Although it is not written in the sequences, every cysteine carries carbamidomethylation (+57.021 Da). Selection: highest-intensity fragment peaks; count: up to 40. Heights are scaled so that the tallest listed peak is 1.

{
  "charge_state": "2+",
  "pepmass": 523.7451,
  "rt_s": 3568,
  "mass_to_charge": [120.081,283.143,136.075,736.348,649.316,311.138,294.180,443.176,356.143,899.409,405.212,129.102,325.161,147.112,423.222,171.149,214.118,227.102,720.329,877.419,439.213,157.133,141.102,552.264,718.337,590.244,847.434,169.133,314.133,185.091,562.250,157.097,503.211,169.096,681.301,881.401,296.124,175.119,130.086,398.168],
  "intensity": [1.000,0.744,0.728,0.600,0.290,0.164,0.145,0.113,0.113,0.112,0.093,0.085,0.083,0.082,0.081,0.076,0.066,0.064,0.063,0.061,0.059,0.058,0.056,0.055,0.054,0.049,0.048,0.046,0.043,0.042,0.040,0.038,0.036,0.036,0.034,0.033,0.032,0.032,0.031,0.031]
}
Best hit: FYSPEEFK
Assignment confidence: 99%
PTMs: none
Formula: C51H67N9O15
Precursor mass error: -0.0 ppm
Cleavages seen: 7 of 7
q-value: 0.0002
Measured neutral mass: 1045.476 Da
Order not fixed by the main ion series: none
Fragment ions: 120.081 = immonium F, 129.102 = y1-H2O, 130.086 = y1-NH3, 136.075 = immonium Y, 147.112 = y1, 157.097 = internal-SP-CO, 185.091 = internal-SP, 227.102 = internal-PE, 283.143 = a2, 294.180 = y2, 296.124 = internal-SPE-H2O, 311.138 = b2, 314.133 = internal-SPE, 325.161 = y5^2, 356.143 = internal-PEE, 398.168 = b3, 405.212 = y3-H2O, 423.222 = y3, 443.176 = internal-SPEE, 503.211 = internal-PEEF, 552.264 = y4, 649.316 = y5, 718.337 = y6-H2O, 736.348 = y6, 881.401 = y7-H2O, 899.409 = y7

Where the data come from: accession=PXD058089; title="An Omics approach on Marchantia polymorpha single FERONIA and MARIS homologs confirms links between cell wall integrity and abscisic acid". Sample: Marchantia polymorpha. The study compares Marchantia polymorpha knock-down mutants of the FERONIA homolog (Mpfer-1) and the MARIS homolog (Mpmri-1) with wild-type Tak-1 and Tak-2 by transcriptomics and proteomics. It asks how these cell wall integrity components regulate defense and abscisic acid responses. The sample: run type: fraction series; material: thallus with rhizoids; pooled conditions: Tak-1, Tak-2, Mpfer-1, Mpmri-1; extract: strong cation exchange fractionation; fraction: SCX fraction 6. Proteins were subjected to digestion with trypsin. The peptide ions were fragmented by HCD; the mass spectrometer was Q Exactive Plus.